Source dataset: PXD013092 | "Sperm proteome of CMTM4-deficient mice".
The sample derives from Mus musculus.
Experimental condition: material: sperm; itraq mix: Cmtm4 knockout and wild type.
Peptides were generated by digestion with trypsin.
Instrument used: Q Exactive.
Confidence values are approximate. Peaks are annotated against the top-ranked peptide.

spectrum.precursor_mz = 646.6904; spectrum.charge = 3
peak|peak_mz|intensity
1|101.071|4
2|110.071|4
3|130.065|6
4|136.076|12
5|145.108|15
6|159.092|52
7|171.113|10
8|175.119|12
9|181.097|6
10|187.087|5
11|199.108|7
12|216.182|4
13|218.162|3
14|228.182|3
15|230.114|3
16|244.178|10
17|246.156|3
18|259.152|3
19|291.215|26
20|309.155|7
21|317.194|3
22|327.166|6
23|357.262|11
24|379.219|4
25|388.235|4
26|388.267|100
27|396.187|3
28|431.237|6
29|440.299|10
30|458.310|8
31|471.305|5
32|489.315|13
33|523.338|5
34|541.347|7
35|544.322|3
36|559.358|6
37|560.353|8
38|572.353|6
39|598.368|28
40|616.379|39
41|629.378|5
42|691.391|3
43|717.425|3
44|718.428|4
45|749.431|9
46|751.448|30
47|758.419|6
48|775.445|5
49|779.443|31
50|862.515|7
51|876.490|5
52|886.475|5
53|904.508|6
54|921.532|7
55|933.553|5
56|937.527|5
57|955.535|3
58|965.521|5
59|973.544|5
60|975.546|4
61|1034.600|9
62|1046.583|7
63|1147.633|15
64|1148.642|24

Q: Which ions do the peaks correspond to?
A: 388.267 is y2, 159.092 is immonium W, 616.379 is b5, 779.443 is b6, 751.448 is a6, 598.368 is b5-H2O, 291.215 is y1, 145.108 is tag ion, 489.315 is y3, 136.076 is immonium Y, 357.262 is b2, 440.299 is b3-H2O, 244.178 is b1, 171.113 is int. PT-CO, 458.310 is b3, 560.353 is y4, 541.347 is b4-H2O, 309.155 is int. PTQ-H2O, 199.108 is int. PT, 559.358 is b4, 181.097 is int. PT-H2O, 758.419 is y6-NH3, 327.166 is int. PTQ, 937.527 is a7, 973.544 is y8, 471.305 is y3-H2O, 965.521 is b7, 876.490 is y7, 629.378 is y5-H2O, 775.445 is y6, 216.182 is a1, 379.219 is y6-H2O 2+, 101.071 is immonium Q, 955.535 is y8-H2O, 230.114 is int. TQ

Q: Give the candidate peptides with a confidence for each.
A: (+144.10)-VLTTGYWPTQSATPK(+144.10) [very strong, 99%]

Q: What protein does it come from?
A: Cullin-3 (Cul3, Q9JLV5), residues 507 to 521; it is shared, with other genes numbering 1.

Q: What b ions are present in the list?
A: b1, b2, b3, b4, b5, b6 and b7.